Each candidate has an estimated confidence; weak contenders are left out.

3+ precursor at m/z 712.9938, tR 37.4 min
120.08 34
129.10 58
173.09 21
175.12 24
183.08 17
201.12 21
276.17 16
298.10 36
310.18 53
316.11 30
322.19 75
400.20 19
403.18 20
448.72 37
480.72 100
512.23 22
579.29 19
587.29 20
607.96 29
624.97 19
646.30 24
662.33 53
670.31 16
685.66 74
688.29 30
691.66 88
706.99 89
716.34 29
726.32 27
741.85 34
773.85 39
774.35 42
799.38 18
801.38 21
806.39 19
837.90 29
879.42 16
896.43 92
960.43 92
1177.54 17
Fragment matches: immonium F at 120.08 | a2+ at 173.09 | y1+ at 175.12 | b2-H2O+ at 183.08 | int FK at 276.17 | b3-H2O+ at 298.10 | b3+ at 316.11 | y2+ at 322.19 | y7-CH4SO++ at 448.72 | y7++ at 480.72 | y4+ at 579.29 | y14+++ at 607.96 | y15+++ at 646.30 | y5-CH4SO+ at 662.33 | b6-H2O+ at 688.29 | precursor-CH4SO+++ at 691.66 | precursor-H2O+++ at 706.99 | y11++ at 716.34 | y5+ at 726.32 | y12-CH4SO++ at 741.85 | y12++ at 773.85 | y12++ iso1 at 774.35 | b7-H2O+ at 801.38 | y13++ at 837.90 | y7-CH4SO+ at 896.43 | y7+ at 960.43 | b10+ at 1177.54
Rank 1: EADFKDLETQPHM[Oxidation]QEFR
Assignment confidence: very strong
PTMs: oxidation on M13
Precursor mass error: +0.6 ppm
Intensity explained: 75%
Source protein: Prolyl 3-hydroxylase 1 (P3H1, Q32P28)
Residues: 194-210
Precursor neutral mass: 2135.960 Da
Residues the ladder does not order: E1-A2, L7-Q10, P11-H12, Q14-E15

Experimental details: The biological material was derived from Homo sapiens. Enzyme used for proteolysis: trypsin. Precursor fragmentation: HCD.